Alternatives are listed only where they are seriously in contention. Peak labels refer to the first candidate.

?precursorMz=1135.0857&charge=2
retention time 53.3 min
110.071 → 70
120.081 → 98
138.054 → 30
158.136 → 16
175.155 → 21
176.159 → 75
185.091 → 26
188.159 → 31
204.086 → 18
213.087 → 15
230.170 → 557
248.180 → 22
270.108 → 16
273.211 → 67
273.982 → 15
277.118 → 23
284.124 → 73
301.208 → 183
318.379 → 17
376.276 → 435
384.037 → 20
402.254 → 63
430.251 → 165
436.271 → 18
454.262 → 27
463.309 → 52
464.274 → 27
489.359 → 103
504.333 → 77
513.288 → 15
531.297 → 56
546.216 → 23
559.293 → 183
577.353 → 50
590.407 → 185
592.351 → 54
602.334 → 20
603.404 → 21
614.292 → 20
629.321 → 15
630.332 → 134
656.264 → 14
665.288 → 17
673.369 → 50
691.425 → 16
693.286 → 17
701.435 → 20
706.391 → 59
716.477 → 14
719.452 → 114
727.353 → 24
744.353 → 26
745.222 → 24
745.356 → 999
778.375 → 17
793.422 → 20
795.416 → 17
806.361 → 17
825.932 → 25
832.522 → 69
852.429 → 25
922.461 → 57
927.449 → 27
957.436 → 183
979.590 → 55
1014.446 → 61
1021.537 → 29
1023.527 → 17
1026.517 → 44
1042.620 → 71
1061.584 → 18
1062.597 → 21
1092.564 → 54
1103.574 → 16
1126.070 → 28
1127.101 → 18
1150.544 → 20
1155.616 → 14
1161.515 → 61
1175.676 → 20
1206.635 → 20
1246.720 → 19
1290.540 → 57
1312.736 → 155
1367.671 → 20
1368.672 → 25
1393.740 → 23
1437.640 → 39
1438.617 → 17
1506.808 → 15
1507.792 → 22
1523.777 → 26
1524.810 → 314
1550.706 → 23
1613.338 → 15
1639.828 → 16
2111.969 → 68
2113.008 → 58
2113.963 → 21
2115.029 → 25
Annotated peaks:
  376.276 y1 +K[TMT6plex]
  489.359 y2 +L
  590.407 y3 +T
  719.452 y4 +E
  832.522 y5 +L
  979.590 y6 +F
  1312.736 y9 +GFE
  1524.810 y11 +PD
  1639.828 y12 +D
  301.208 b1 +[TMT6plex]-A
  430.251 b2 +E
  559.293 b3 +E
  630.332 b4 +A
  745.356 b5 +D
  957.436 b7 +PD
  1014.446 b8 +G
  1161.515 b9 +F
  1437.640 b11 +EF
  1550.706 b12 +L
  701.435 y4-H2O
  1506.808 y11-H2O
  1507.792 y11-NH3
  727.353 b5-H2O
  273.211 a1
  402.254 a2
  531.297 a3
  602.334 a4
  1126.070 parent-H2O^2+
  185.091 internal DP-CO
  213.087 internal DP
  270.108 internal PDG
  277.118 internal FE
  284.124 internal ADP
  546.216 internal PDGFE
  693.286 internal PDGFEF
  120.081 immonium F
  230.170 whole tag
Candidates, best first: {"[TMT6plex]-AEEADPDGFEFLETLK[TMT6plex]": "very high, 99%"}
PTMs: a TMT 6/10/11-plex tag on the N-terminus and a TMT 6/10/11-plex tag on K16; Calculated mass: 2268.1567 Da; Explained intensity: 71%; Backbone bonds with an ion: 14 of 15; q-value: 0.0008; Source protein: Calsequestrin-1 (CASQ1, P31415); Neutral mass: 2268.157 Da; Order taken from the database: P6-D7

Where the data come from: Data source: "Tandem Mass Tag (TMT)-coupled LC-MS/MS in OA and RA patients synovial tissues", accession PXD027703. This sample is of Homo sapiens origin. Conditions of this sample: run type: fraction series; material: synovial tissue; mixed groups: rheumatoid arthritis pools and osteoarthritis pools; extract: high pH reversed-phase peptide fraction. The peptides result from digestion with trypsin. Fragmentation: HCD; instrument: Q Exactive.